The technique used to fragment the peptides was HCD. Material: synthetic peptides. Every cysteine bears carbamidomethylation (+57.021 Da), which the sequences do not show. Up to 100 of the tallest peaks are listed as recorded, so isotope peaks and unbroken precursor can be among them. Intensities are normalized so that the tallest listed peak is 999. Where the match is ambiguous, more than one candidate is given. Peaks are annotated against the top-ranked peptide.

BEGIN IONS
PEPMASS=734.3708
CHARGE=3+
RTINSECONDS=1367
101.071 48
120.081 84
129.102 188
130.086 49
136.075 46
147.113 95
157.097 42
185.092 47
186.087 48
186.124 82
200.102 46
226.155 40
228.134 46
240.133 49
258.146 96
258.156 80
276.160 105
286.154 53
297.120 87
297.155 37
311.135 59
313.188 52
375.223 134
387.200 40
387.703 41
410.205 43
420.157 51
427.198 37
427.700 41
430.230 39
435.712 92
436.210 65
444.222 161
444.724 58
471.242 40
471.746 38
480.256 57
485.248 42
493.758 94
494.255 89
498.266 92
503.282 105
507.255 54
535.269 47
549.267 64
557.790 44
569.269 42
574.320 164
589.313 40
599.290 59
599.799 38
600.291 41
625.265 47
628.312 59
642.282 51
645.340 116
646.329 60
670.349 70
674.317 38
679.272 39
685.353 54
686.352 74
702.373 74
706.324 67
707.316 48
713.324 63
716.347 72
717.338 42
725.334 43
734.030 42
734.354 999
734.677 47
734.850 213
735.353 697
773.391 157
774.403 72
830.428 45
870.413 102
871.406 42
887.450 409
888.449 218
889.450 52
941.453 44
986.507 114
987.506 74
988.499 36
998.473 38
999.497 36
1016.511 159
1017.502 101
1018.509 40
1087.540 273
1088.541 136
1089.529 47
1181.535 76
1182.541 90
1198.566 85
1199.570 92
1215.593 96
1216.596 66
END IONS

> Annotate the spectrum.
887.45 (b8), 1087.54 (y10), 888.45 (b8 iso1), 129.10 (y1-H2O), 574.32 (y5), 444.22 (b8²⁺), 1016.51 (y9), 773.39 (b7), 1088.54 (y10 iso1), 375.22 (y3), 645.34 (b6), 986.51 (b9), 276.16 (y2), 503.28 (y4), 870.41 (b8-NH3), 258.15 (y2-H2O), 1215.59 (y11), 147.11 (y1), 493.76 (b9²⁺), 435.71 (b8-NH3²⁺), 498.27 (b5), 1199.57 (y11-NH3 iso1), 1198.57 (y11-NH3), 120.08 (immonium F), 186.12 (internal KG), 702.37 (y6), 987.51 (b9 iso1), 1216.60 (y11 iso1), 436.21 (b8-NH3²⁺ iso1), 549.27 (b10-NH3²⁺), 628.31 (b6-NH3), 599.29 (y11-H2O²⁺), 444.72 (b8²⁺ iso1), 480.26 (b5-H2O), 685.35 (y6-NH3), 313.19 (b3), 889.45 (b8 iso2), 130.09 (y1-NH3), 186.09 (internal GQ), 101.07 (immonium Q), 535.27 (y10-H2O²⁺), 185.09 (b2), 200.10 (internal QA), 228.13 (internal VQ), 830.43 (y7), 557.79 (b10²⁺), 485.25 (b9-NH3²⁺), 157.10 (b3²⁺), 226.16 (internal PK), 387.20 (b7²⁺), 998.47 (y9-H2O)

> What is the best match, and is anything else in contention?
SPKGQFQNVQAEGQQAQVEK (99%)

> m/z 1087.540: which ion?
The peak at m/z 1087.540 is assigned to y10, which represents the last 10 residues (AEGQQAQVEK), charge 1+.

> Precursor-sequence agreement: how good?
The m/z should be 734.3697 in theory, so the error is +1.5 ppm.

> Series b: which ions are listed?
b2, b3, b5, b6, b7, b8, b9 and b10.

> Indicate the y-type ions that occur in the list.
y1, y2, y3, y4, y5, y6, y7, y9, y10 and y11.